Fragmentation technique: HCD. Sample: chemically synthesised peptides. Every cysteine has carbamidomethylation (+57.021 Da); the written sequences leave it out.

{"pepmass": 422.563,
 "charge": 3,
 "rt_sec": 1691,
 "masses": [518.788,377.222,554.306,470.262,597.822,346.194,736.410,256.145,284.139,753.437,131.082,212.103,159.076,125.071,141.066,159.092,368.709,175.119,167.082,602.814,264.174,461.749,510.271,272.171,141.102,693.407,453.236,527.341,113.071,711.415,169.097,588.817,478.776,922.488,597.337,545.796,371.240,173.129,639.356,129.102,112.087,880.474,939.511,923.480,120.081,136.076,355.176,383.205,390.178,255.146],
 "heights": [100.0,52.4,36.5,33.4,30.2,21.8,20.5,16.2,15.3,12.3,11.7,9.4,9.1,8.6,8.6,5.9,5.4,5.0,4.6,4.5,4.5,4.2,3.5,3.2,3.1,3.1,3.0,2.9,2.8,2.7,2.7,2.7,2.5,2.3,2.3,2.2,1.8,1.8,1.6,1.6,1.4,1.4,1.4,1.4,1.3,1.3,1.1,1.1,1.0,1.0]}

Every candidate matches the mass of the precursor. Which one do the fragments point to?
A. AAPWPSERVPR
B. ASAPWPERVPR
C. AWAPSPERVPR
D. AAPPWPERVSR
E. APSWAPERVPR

ASAPWPERVPR, labeled B.

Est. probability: 0.99
Peak annotations: y1 175.119; y2 272.171; y3 371.240; y4 527.341; y4^2+ 264.174; y6 753.437; y6^2+ 377.222; y7 939.511; y7^2+ 470.262; y8^2+ 518.788; y8^3+ 346.194; y9^2+ 554.306; y10^2+ 597.822; b2 159.076; y2-17 255.146; y5-17 639.356; y6-17 736.410; y6-17^2+ 368.709; y7-17 922.488; y7-17^2+ 461.749; y8-17^2+ 510.271; y9-17^2+ 545.796; y10-18^2+ 588.817; b2-18 141.066; b3-18 212.103; a2 131.082; AP-28 internal 141.102; AP internal 169.097; PW-28 internal 256.145; PW internal 284.139; APW internal 355.176; PER internal 383.205; imm(R-17) 112.087; imm(W) 159.092